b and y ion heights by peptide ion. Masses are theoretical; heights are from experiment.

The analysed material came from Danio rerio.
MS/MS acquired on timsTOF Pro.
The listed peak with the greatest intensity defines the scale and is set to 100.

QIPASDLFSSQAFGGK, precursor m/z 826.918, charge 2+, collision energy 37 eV
	408.224 100 = y4
	410.240 44 = b4
	479.261 66 = y5
	607.320 36 = y6
	612.299 73 = b6
	694.352 66 = y7
	725.383 83 = b7
	781.384 39 = y8
	872.451 61 = b8
	928.452 81 = y9
	1156.563 15 = y11
	1411.685 15 = y14

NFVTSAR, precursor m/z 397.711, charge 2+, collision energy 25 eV
	246.156 73 = y2
	262.119 100 = b2
	333.188 47 = y3
	361.187 55 = b3
	434.236 39 = y4
	533.304 73 = y5
	620.304 28 = b6
	680.373 11 = y6

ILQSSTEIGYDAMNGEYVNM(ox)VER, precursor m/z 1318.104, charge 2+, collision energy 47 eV
	227.175 36 = b2
	304.162 83 = y2
	355.234 61 = b3
	403.230 100 = y3
	442.266 41 = b4
	529.298 78 = b5
	550.265 34 = y4
	630.346 32 = b6
	664.308 86 = y5
	759.388 44 = b7
	763.377 59 = y6
	872.472 75 = b8
	926.440 76 = y7
	929.494 15 = b9
	1055.483 15 = y8
	1092.557 68 = b10
	1112.504 20 = y9
	1207.584 31 = b11
	1226.547 37 = y10
	1357.588 19 = y11

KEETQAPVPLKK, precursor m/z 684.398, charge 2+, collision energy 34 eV
	258.145 8 = b2
	275.208 28 = y2
	387.187 30 = b3
	388.292 14 = y3
	485.345 100 = y4
	488.235 9 = b4
	584.413 18 = y5
	616.294 26 = b5
	681.466 62 = y6
	687.331 32 = b6
	752.503 18 = y7
	784.384 17 = b7
	880.561 10 = y8
	883.452 20 = b8
	980.505 25 = b9
	981.609 13 = y9
	1093.589 18 = b10
	1110.652 15 = y10
	1221.684 4 = b11
	1239.694 12 = y11

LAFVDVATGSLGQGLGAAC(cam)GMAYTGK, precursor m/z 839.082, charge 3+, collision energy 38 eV
	204.134 65 = y2
	305.182 100 = y3
	332.197 96 = b3
	431.265 49 = b4
	444.191 26 = y8++
	468.245 60 = y4
	479.710 11 = y9++
	539.282 66 = y5
	546.292 79 = b5
	628.792 10 = y13++
	645.361 77 = b6
	670.323 32 = y6
	716.398 57 = b7
	721.332 51 = y15++
	727.344 23 = y7
	817.445 26 = b8
	821.390 46 = y17++
	874.467 51 = b9
	887.375 34 = y8
	900.424 55 = y19++
	935.943 39 = y20++
	958.412 56 = y9
	985.477 29 = y21++
	1029.449 25 = y10
	1074.583 52 = b11
	1086.471 26 = y11
	1131.604 10 = b12
	1256.576 38 = y13

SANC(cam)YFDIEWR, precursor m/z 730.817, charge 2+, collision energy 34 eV
	273.119 10 = b3
	361.198 94 = y2
	433.150 23 = b4
	490.241 100 = y3
	596.213 13 = b5
	603.325 14 = y4
	718.352 65 = y5
	743.282 51 = b6
	858.309 10 = b7
	865.420 61 = y6
	971.393 22 = b8
	1028.484 63 = y7
	1188.514 12 = y8
	1286.515 10 = b10
	1302.557 26 = y9

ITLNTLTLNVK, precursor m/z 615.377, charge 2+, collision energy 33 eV
	246.181 14 = y2
	328.223 25 = b3
	360.224 28 = y3
	442.266 40 = b4
	473.308 35 = y4
	543.314 54 = b5
	574.356 52 = y5
	656.398 15 = b6
	687.440 71 = y6
	757.445 6 = b7
	788.488 59 = y7
	902.531 100 = y8
	1015.615 57 = y9
	1116.662 15 = y10

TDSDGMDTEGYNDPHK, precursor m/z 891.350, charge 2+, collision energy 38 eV
	217.082 29 = b2
	284.172 23 = y2
	381.224 100 = y3
	419.141 13 = b4
	476.162 25 = b5
	496.251 30 = y4
	607.203 32 = b6
	610.294 19 = y5
	722.230 21 = b7
	773.358 17 = y6
	823.277 8 = b8
	830.379 24 = y7
	952.320 25 = b9
	959.422 17 = y8
	1060.469 13 = y9
	1172.405 13 = b11
	1175.496 9 = y10
	1306.537 26 = y11
	1363.558 6 = y12
	1401.475 7 = b13

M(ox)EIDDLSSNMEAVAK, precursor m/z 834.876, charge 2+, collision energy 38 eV
	218.150 37 = y2
	277.085 99 = b2
	317.218 37 = y3
	388.255 63 = y4
	390.169 100 = b3
	505.196 73 = b4
	517.298 88 = y5
	620.223 37 = b5
	648.339 26 = y6
	733.307 49 = b6
	762.381 91 = y7
	820.339 80 = b7
	849.413 11 = y8
	907.371 17 = b8
	936.445 40 = y9
	1049.530 65 = y10
	1164.557 43 = y11
	1279.583 60 = y12
	1392.667 30 = y13

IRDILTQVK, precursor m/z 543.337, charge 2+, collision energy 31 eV
	246.181 55 = y2
	270.192 30 = b2
	374.240 19 = y3
	385.219 55 = b3
	475.287 37 = y4
	498.303 60 = b4
	588.372 25 = y5
	611.388 74 = b5
	701.456 36 = y6
	712.435 100 = b6
	816.483 26 = y7
	840.494 88 = b7
	939.562 49 = b8

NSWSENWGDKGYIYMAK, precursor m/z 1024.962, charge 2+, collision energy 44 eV
	349.190 56 = y3
	388.162 58 = b3
	512.254 100 = y4
	604.236 20 = b5
	625.338 24 = y5
	718.279 24 = b6
	788.401 24 = y6
	845.423 42 = y7
	904.358 47 = b7
	973.518 20 = y8
	1145.566 73 = y10
	1204.502 73 = b10
	1445.688 49 = y12

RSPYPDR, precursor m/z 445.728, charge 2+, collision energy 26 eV
	244.140 33 = b2
	290.146 19 = y2
	387.199 59 = y3
	504.257 60 = b4
	550.262 57 = y4
	601.309 26 = b5
	647.315 80 = y5
	716.336 100 = b6
	734.347 51 = y6

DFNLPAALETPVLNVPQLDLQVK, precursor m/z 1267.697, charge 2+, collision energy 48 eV
	374.240 52 = y3
	377.146 55 = b3
	487.324 76 = y4
	490.230 37 = b4
	587.282 100 = b5
	602.351 24 = y5
	658.320 51 = b6
	729.357 43 = b7
	842.441 67 = b8
	940.546 29 = y8
	971.483 85 = b9
	1039.615 15 = y9
	1072.531 65 = b10
	1153.658 31 = y10
	1268.652 20 = b12

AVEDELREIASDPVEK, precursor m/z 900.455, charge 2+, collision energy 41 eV
	276.155 10 = y2
	300.155 16 = b3
	375.224 13 = y3
	415.182 10 = b4
	472.277 100 = y4
	544.225 7 = b5
	587.304 16 = y5
	657.309 12 = b6
	674.336 13 = y6
	745.373 13 = y7
	813.410 8 = b7
	858.457 9 = y8
	942.453 5 = b8
	987.499 12 = y9
	1055.537 9 = b9
	1126.574 5 = b10
	1213.606 3 = b11
	1328.633 18 = b12